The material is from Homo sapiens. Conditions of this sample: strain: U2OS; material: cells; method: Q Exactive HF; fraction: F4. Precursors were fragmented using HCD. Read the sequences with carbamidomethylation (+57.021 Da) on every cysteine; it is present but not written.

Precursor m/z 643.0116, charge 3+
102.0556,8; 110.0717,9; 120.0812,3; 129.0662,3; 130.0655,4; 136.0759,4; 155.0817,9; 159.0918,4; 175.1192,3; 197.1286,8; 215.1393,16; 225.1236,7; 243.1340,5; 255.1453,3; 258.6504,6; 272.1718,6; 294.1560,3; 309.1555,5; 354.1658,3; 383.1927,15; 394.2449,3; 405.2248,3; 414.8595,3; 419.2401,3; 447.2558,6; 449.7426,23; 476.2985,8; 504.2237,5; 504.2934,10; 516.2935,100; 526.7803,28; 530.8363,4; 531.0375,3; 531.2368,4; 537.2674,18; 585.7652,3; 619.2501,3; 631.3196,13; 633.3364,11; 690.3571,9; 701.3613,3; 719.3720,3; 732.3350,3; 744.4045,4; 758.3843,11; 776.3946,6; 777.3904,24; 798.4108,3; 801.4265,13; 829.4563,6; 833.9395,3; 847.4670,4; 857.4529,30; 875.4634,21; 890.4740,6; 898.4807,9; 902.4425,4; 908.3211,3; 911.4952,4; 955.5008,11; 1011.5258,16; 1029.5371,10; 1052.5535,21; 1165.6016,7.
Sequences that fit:
  ELEPLHGVPGPGLDPFPR 99%
Modifications: none
Formula: C89H135N23O25
Calculated mass: 1925.9999 Da
Precursor error: +6.8 ppm
Neutral mass: 1926.013 Da
Stretches of unproven order: E1-L2, E3-H6
Fragment ions: 516.2935 y4; 857.4529 b8-18; 526.7803 y10^2; 449.7426 y8^2; 1052.5535 y10; 875.4634 b8; 537.2674 internal PGPGLD; 1011.5258 b10-18; 215.1393 a2; 383.1927 internal PGLD; 801.4265 y7; 631.3196 y5; 955.5008 y9; 758.3843 b7-18; 504.2934 internal PLHGV; 1029.5371 b10; 155.0817 internal PG; 898.4807 y8; 110.0717 H immonium; 197.1286 internal VP; 102.0556 a1; 225.1236 b2-18; 1165.6016 b12-18; 776.3946 b7; 890.4740 y17-18^2; 272.1718 y2; 258.6504 y4^2; 309.1555 internal PGPG; 243.1340 b2; 744.4045 y6; 847.4670 a8; 120.0812 F immonium; 354.1658 b3-18; 701.3613 b6-18; 833.9395 y16-18^2; 175.1192 y1; 294.1560 internal HGV; 255.1453 y2-17; 719.3720 b6; 405.2248 internal PLHG; 419.2401 y3